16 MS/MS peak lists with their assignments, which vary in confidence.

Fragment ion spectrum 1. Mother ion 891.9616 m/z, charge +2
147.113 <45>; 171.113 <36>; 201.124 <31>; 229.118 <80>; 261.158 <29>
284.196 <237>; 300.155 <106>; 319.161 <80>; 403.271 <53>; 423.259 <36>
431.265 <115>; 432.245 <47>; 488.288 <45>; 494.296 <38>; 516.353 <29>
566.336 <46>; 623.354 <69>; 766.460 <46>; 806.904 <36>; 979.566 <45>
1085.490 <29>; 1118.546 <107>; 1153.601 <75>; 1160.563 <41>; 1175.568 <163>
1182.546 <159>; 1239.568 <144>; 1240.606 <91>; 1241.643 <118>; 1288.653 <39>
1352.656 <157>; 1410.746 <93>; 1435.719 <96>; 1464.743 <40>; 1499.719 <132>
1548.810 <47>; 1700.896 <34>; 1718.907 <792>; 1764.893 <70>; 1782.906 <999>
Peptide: unknown

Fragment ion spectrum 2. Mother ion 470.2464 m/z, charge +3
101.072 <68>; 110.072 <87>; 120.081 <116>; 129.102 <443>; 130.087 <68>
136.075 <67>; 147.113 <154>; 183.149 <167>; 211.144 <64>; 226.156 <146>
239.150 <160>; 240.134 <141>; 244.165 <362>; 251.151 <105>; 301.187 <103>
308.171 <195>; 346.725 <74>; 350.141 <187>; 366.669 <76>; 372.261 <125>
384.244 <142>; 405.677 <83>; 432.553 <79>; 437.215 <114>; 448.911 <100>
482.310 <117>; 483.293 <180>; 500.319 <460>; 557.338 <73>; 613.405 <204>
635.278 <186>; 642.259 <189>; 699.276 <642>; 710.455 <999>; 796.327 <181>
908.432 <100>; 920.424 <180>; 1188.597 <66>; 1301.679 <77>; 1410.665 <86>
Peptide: (cam)-LHEM(ox)DPLQKPK [possible, 50%] or LH(cam)EM(ox)DPLQKPK [unlikely, 20%]
Fragment annotation for the first candidate:
101.072  imm Q
110.072  imm H
129.102  y1-H2O
130.087  y1-NH3
147.113  y1
183.149  internal PL-CO
211.144  internal PL
226.156  y2-H2O
244.165  y2
308.171  b2
350.141  b5++
372.261  y3
437.215  b3
448.911  precursor-CH4SO+++
482.310  y4-H2O
483.293  y4-NH3
500.319  y4
613.405  y5
635.278  b5-CH4SO
699.276  b5
710.455  y6
796.327  b6

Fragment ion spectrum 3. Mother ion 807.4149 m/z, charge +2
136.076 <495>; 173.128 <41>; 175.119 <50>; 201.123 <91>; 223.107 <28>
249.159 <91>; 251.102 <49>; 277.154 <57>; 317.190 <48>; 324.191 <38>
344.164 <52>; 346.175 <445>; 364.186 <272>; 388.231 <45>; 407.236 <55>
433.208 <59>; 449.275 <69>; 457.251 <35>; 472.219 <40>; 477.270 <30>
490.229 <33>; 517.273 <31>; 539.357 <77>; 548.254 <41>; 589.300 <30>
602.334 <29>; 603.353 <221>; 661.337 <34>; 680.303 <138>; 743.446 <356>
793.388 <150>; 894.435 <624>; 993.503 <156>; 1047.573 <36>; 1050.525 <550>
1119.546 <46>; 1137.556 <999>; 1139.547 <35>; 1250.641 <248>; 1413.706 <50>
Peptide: LSYLSGVTIM(diox)EAAAR [probable, 90%]
Monoisotopic mass: 1612.8131 Da
Stretches of unproven order: L1-S2
Fragment annotation:
136.076  imm Y
173.128  a2
175.119  y1
201.123  b2
223.107  internal SY-CO
249.159  internal YL-CO
251.102  internal SY
277.154  internal YL
317.190  y3
346.175  b3-H2O
364.186  b3
388.231  y4
449.275  a4
477.270  b4
517.273  y5
680.303  y6
793.388  y7
894.435  y8
993.503  y9
1050.525  y10
1119.546  y11-H2O
1137.556  y11
1250.641  y12
1413.706  y13

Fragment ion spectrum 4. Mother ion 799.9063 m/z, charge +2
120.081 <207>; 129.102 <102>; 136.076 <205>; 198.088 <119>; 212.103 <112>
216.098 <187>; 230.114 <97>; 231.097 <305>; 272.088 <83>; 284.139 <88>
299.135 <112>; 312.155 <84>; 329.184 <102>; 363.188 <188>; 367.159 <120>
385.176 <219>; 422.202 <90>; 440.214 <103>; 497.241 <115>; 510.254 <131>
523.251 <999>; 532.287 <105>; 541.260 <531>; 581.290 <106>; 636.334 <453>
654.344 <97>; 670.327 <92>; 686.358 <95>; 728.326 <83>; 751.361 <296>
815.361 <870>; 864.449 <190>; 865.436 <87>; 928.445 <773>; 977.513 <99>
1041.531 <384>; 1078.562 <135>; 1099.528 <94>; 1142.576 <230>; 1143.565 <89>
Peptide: QLSQTLISM(ox)AFTS(fo)K [possible, 55%] or QLSQTLISM(ox)AFT(fo)SK [unlikely, 30%]
Fragment annotation for the first candidate:
120.081  imm F
129.102  y1-H2O
198.088  internal SQ-H2O
212.103  internal QT-H2O
216.098  internal SQ
230.114  internal QT
312.155  b3-NH3
329.184  b3
363.188  y3
440.214  b4-NH3
510.254  y4
541.260  b5-NH3
581.290  y5
654.344  b6-NH3
670.327  y12-H2O++
728.326  y6
751.361  y7-CH4SO
815.361  y7
864.449  y8-CH4SO
928.445  y8
1041.531  y9
1142.576  y10

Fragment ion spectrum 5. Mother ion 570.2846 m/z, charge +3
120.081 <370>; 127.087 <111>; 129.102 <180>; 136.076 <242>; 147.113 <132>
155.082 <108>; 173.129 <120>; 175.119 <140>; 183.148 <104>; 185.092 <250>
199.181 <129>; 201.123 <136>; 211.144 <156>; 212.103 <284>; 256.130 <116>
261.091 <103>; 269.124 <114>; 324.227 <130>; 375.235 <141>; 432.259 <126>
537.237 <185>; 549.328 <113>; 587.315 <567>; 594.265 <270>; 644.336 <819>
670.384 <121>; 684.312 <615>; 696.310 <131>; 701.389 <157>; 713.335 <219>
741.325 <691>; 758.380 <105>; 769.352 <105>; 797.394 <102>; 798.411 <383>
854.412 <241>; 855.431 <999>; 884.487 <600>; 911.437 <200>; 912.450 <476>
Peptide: DHGINFIGPNPD(cam)SIR [possible, 60%] or DH(cam)GINFIGPNPDSIR [unlikely, 5%]
Fragment annotation for the first candidate:
120.081  imm F
127.087  internal GP-CO
155.082  internal GP
173.129  internal SI-CO
175.119  y1
201.123  internal SI
212.103  b4++
269.124  b5++
375.235  y3
537.237  b5
644.336  y5
684.312  b6
758.380  y6
797.394  b7
854.412  b8
855.431  y7
912.450  y8

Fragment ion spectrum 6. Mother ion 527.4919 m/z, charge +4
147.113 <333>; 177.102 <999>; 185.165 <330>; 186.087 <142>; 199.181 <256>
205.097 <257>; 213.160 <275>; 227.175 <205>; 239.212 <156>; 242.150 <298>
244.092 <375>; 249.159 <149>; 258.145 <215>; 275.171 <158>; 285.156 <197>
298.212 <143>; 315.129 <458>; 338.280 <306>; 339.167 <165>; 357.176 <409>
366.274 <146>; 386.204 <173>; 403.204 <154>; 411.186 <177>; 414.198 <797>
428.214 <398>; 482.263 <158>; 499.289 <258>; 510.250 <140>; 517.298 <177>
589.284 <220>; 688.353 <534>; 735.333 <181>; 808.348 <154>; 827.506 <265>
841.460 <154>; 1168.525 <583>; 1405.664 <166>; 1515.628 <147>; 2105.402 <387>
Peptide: GFLQQPDFVNM(ox)MQEIQK plus a potassium ion in place of a proton (+37.956 Da), site not determined [unlikely, 20%] or GFLQQPDFVNMM(ox)QEIQK plus a potassium ion in place of a proton (+37.956 Da), site not determined [unlikely, 20%]
Fragment annotation for the first candidate:
147.113  y1
177.102  a2
205.097  b2
258.145  y2-NH3
275.171  y2
499.289  y4-H2O
517.298  y4
1515.628  y12-H2O

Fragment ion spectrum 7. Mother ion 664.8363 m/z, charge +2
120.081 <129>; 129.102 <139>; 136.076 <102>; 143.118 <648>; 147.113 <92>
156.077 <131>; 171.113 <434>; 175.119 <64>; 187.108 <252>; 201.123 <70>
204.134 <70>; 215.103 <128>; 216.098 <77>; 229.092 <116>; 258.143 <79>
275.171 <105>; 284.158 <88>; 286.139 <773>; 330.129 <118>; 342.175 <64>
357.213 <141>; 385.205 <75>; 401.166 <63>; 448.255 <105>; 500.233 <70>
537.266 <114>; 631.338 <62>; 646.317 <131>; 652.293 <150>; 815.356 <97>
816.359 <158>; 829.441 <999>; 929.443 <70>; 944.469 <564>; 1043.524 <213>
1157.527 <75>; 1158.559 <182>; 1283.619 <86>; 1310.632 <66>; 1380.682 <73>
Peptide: GLDVDPTNE(cam)ALK [likely, 70%]
Fragment annotation:
129.102  y1-H2O
143.118  a2
147.113  y1
171.113  b2
187.108  internal DV-CO
215.103  internal DV
216.098  internal TN
258.143  a3
286.139  b3
330.129  internal DVD
357.213  a4
385.205  b4
500.233  b5
631.338  y5
829.441  y7
944.469  y8
1043.524  y9
1158.559  y10

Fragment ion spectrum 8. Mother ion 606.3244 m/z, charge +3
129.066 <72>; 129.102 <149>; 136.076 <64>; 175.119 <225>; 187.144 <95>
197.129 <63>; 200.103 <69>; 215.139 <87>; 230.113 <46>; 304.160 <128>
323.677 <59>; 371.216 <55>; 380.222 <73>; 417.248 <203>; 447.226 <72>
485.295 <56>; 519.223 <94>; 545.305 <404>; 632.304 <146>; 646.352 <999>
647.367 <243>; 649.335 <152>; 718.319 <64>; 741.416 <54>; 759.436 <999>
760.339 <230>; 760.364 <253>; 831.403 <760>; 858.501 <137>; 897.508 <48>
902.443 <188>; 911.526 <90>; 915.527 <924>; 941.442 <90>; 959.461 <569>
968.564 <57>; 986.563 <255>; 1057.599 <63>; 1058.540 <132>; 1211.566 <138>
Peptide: IGIM(diox)GGAQAAGVLTQIER [probable, 85%]
Monoisotopic mass: 1815.9513 Da
Stretches of unproven order: I1-M4, G5-A7
Fragment annotation:
129.066  internal GA
175.119  y1
187.144  internal LT-CO
197.129  internal LT-H2O
200.103  internal AQ
215.139  internal LT
230.113  internal TQ
304.160  y2
323.677  y5++
371.216  y6-H2O++
380.222  y6++
417.248  y3
447.226  b4
545.305  y4
632.304  b7
646.352  y5
759.436  y6
760.364  b8
831.403  b9
858.501  y7
897.508  y8-H2O
902.443  b10
915.527  y8
941.442  b11-H2O
959.461  b11
986.563  y9
1057.599  y10
1058.540  b12

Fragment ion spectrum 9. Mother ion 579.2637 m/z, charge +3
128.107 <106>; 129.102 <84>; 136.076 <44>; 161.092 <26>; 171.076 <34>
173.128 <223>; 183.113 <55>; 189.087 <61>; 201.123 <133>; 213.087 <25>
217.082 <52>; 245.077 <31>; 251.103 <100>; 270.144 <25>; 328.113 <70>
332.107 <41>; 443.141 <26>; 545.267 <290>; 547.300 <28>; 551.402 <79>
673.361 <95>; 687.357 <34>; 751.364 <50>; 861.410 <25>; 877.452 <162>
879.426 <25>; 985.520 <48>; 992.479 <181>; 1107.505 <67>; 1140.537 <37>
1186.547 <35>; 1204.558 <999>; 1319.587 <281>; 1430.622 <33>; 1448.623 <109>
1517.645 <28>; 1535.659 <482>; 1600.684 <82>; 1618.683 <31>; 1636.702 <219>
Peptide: VTSEDPDDGFKPTS(fo)GR [possible, 55%] or VTSEDPDDGFKPT(fo)SGR [unlikely, 30%]
Fragment annotation for the first candidate:
161.092  internal TS-CO
171.076  internal TS-H2O
173.128  a2
183.113  b2-H2O
189.087  internal TS
201.123  b2
213.087  internal DP
217.082  internal SE
245.077  internal ED
270.144  b3-H2O
328.113  internal DPD
332.107  internal SED
443.141  internal DPDD
545.267  y5
673.361  y6
877.452  y8
992.479  y9
1107.505  y10
1186.547  y11-H2O
1204.558  y11
1319.587  y12
1430.622  y13-H2O
1448.623  y13
1517.645  y14-H2O
1535.659  y14
1618.683  y15-H2O
1636.702  y15

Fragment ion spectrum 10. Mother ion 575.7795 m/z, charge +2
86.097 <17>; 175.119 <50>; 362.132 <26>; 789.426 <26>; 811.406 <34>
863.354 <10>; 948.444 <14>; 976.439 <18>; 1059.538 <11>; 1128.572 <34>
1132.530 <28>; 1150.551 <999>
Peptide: (fo)-REEM(ox)SSVLR [unlikely, 30%]
Fragment annotation:
86.097  imm L/I
175.119  y1
863.354  b7
948.444  y8-H2O
976.439  b8
1150.551  precursor

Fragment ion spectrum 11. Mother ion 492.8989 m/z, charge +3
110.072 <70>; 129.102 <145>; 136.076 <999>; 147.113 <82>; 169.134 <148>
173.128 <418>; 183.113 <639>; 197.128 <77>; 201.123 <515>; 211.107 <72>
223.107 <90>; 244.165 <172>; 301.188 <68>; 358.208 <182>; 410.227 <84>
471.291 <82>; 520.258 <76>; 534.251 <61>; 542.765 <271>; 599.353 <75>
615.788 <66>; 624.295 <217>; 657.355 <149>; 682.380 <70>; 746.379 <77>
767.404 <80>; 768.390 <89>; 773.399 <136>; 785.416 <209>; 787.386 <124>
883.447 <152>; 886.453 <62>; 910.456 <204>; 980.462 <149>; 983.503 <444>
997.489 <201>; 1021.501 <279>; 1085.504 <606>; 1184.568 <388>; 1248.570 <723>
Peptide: EVYSS(fo)HM(ox)QLGGPK [possible, 55%] or EVYS(fo)SHM(ox)QLGGPK [unlikely, 35%]
Fragment annotation for the first candidate:
110.072  imm H
129.102  y1-H2O
136.076  imm Y
147.113  y1
201.123  a2
211.107  b2-H2O
244.165  y2
301.188  y3
358.208  y4
471.291  y5
534.251  y10-H2O++
599.353  y6
615.788  y11-H2O++
746.379  y7
883.447  y8
980.462  y9-H2O
1021.501  y10-CH4SO
1085.504  y10
1184.568  y11-CH4SO
1248.570  y11

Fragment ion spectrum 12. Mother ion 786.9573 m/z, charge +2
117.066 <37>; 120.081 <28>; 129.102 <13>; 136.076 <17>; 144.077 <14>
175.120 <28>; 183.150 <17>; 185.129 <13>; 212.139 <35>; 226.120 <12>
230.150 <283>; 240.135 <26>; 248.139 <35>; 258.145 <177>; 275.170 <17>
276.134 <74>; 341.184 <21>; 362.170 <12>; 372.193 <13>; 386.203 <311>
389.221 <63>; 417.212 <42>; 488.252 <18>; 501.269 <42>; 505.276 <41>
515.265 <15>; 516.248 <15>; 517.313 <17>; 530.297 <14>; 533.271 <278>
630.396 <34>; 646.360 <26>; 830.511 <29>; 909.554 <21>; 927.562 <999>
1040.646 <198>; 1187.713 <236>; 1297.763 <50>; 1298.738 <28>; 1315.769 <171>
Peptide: (cam)-SLQFLPSIISAALR [possible, 60%]
Fragment annotation:
117.066  a1
120.081  imm F
175.120  y1
185.129  internal AL
230.150  a2
240.135  b2-H2O
248.139  internal QF-CO
258.145  b2
276.134  internal QF
386.203  b3
389.221  internal LQF
505.276  a4
515.265  b4-H2O
516.248  b4-NH3
517.313  y5
533.271  b4
630.396  y6
646.360  b5
830.511  y8
909.554  y9-H2O
927.562  y9
1040.646  y10
1187.713  y11
1297.763  y12-H2O
1298.738  y12-NH3
1315.769  y12

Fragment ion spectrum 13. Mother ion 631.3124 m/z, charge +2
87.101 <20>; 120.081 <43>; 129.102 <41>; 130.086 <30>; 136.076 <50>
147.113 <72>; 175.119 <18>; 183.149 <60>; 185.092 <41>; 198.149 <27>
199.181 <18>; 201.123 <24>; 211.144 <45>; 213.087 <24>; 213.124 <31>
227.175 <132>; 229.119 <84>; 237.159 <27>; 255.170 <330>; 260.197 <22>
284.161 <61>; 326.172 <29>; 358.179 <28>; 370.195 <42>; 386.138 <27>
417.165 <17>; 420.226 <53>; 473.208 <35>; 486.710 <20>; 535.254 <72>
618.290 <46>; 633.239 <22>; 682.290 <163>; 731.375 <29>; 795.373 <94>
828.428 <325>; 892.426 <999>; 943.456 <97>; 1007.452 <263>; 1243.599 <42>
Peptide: (fo)-LIDPLM(ox)DC(cam)LK [likely, 80%]
Fragment annotation:
129.102  y1-H2O
130.086  y1-NH3
147.113  y1
183.149  internal PL-CO
185.092  internal DP-CO
201.123  internal ID-CO
211.144  internal PL
213.087  internal DP
227.175  a2
229.119  internal ID
237.159  b2-H2O
255.170  b2
260.197  y2
326.172  internal IDP
358.179  internal PLM(ox)
370.195  b3
420.226  y3
473.208  internal DPLM(ox)
535.254  y4
618.290  y5-CH4SO
633.239  internal PLM(ox)DC(cam)
682.290  y5
731.375  y6-CH4SO
795.373  y6
828.428  y7-CH4SO
892.426  y7
943.456  y8-CH4SO
1007.452  y8

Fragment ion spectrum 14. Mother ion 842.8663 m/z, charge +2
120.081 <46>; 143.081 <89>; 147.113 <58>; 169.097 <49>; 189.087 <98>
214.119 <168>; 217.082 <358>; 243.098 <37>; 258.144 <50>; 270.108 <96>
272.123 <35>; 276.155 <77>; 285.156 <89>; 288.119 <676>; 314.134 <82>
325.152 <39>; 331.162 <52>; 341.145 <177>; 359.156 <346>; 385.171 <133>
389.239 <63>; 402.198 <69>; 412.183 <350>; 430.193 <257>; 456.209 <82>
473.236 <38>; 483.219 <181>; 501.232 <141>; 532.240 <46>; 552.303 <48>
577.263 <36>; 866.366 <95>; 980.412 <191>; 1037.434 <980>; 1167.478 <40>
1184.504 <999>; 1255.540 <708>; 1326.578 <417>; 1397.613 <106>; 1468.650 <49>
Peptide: SEAAAAFGND(-h2o)GC(cam)YLEK [probable, 85%]
Monoisotopic mass: 1683.7199 Da
Stretches of unproven order: S1-E2, D10-C12
Fragment annotation:
120.081  imm F
143.081  internal AA
147.113  y1
189.087  a2
214.119  internal AAA
217.082  b2
258.144  y2-H2O
270.108  b3-H2O
272.123  internal EAA
276.155  y2
285.156  internal AAAA
288.119  b3
331.162  a4
341.145  b4-H2O
359.156  b4
389.239  y3
402.198  a5
412.183  b5-H2O
430.193  b5
473.236  a6
483.219  b6-H2O
501.232  b6
552.303  y4
866.366  y7
980.412  y8
1037.434  y9
1167.478  y10-NH3
1184.504  y10
1255.540  y11
1326.578  y12
1397.613  y13
1468.650  y14

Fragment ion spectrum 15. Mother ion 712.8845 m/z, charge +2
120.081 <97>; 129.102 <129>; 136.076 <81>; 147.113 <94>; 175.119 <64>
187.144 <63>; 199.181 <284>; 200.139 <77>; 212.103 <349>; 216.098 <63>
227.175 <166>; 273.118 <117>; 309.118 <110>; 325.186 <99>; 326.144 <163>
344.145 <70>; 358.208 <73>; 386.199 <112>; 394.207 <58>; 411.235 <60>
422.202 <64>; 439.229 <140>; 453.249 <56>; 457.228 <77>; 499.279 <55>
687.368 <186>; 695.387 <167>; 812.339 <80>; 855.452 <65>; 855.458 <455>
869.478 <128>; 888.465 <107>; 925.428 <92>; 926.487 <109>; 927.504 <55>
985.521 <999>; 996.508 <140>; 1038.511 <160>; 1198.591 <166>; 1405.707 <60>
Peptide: IIE(me)EAPAPNISEK [unlikely, 20%] or IIEE(me)APAPNISEK [unlikely, 20%]
Fragment annotation for the first candidate:
129.102  y1-H2O
147.113  y1
199.181  a2
227.175  b2
325.186  internal PNI
344.145  internal E(me)EA
457.228  internal IE(me)EA
499.279  b4
687.368  y6
855.458  y8
926.487  y9
1038.511  y10-NH3
1198.591  y11

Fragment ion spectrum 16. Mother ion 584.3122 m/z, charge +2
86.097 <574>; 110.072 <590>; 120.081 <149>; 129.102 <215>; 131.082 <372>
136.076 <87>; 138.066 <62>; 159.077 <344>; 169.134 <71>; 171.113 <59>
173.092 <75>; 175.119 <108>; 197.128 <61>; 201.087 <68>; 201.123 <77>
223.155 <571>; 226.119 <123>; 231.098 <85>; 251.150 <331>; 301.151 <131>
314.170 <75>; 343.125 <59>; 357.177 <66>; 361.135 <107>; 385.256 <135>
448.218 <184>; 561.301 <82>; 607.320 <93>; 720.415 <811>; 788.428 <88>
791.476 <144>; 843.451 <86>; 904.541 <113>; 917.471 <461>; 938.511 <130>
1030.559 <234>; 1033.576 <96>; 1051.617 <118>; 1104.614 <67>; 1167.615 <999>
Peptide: HIEVQIFGD(-h2o)K [probable, 90%]
Monoisotopic mass: 1166.6084 Da
Stretches of unproven order: V4-Q5, G8-K10
Fragment annotation:
86.097  imm L/I
110.072  imm H
120.081  imm F
129.102  y1-H2O
223.155  a2
226.119  y2-H2O
251.150  b2
301.151  y3
357.177  internal EVQ
448.218  y4
561.301  y5
607.320  b5
788.428  y7
917.471  y8
1030.559  y9
1167.615  precursor

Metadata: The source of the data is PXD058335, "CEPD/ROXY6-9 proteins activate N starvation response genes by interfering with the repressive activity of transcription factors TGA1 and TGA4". Organism of origin: Arabidopsis thaliana. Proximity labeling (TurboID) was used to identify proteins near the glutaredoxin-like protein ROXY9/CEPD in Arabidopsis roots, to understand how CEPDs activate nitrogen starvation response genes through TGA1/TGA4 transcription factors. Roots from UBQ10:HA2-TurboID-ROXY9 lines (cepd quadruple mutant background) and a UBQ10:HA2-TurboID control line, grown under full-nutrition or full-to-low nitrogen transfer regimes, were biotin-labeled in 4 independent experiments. Proteins were digested with trypsin. Instrument | Q Exactive HF. These are deconvoluted peaks, so an ion of higher charge, the precursor included, can appear at its 1+ m/z.